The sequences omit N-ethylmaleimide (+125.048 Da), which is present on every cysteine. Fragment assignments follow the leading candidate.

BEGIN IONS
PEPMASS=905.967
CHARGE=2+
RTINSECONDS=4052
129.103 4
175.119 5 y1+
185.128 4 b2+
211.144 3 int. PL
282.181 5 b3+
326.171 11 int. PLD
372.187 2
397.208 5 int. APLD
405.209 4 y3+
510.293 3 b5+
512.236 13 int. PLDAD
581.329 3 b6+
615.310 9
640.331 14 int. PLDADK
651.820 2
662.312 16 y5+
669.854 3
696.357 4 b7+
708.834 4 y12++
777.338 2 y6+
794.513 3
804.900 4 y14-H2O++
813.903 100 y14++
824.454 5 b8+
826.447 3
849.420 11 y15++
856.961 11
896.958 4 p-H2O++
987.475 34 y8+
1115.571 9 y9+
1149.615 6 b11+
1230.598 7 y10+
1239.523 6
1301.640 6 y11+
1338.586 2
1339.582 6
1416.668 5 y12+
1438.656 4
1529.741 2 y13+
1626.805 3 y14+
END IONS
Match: IAPLDADKPLDQQ[Deamidated]TER
Match probability: 0.50
Other contenders: IAPLDADKPLDQ[Deamidated]QTER, probability 0.50
The peaks do not settle the modification site.
Species: Drosophila melanogaster | Neutral mass: 1809.919 Da

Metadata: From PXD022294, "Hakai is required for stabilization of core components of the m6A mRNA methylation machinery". The sample was sourced from Drosophila melanogaster. The study asks how the E3 ubiquitin ligase Hakai contributes to the m6A mRNA methyltransferase complex in Drosophila S2R+ cells. Proteome analyses compared Hakai-depleted cells with lacZ dsRNA control cells using SILAC forward and reverse label swaps, and label-free proteomes were acquired for control knockdowns. The sample: strain: S2R+; material: cells; silac mix: Hakai knockdown (heavy) vs lacZ control knockdown (light), forward. Peptides were produced with trypsin as the protease. Spectra were acquired by HCD fragmentation; the instrument was Q Exactive Plus.